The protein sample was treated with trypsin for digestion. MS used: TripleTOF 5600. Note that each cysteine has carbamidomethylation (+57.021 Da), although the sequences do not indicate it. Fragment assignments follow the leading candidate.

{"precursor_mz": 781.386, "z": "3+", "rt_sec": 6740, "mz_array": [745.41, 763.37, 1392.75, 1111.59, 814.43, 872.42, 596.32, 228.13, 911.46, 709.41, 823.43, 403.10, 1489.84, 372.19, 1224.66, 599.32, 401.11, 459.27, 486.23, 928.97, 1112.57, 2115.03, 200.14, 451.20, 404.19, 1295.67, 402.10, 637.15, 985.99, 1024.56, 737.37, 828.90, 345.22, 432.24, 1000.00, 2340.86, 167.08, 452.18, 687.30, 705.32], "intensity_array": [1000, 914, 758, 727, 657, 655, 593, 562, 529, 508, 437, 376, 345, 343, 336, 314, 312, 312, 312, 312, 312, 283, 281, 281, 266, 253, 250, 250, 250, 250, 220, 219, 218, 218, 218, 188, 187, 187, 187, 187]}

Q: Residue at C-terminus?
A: R, that is, arginine.

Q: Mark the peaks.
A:
200.14 → a2
228.13 → b2
345.22 → y3
372.19 → b4
459.27 → y4
486.23 → b5
596.32 → y5
599.32 → b6
709.41 → y6
745.41 → y14 2+
823.43 → y16-H3PO4 2+
828.90 → y15 2+
872.42 → y16 2+
911.46 → y8
928.97 → y17 2+
985.99 → y18 2+
1024.56 → y9
1111.59 → y10
1224.66 → y11
1392.75 → y13
2115.03 → y20

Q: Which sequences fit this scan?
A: NLGSNISS(ph)PPALSLSDLHNLGR, 95%

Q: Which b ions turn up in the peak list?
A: b2, b4, b5 and b6.

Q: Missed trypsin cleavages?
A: Zero missed sites.

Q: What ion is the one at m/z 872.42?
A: Peak m/z 872.42 -> y16 2+: the last 16 residues (SSPPALSLSDLHNLGR), charge 2+.

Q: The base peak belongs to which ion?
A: Ion y14 2+ is the peak at m/z 745.41: the last 14 residues (PPALSLSDLHNLGR), charge 2+.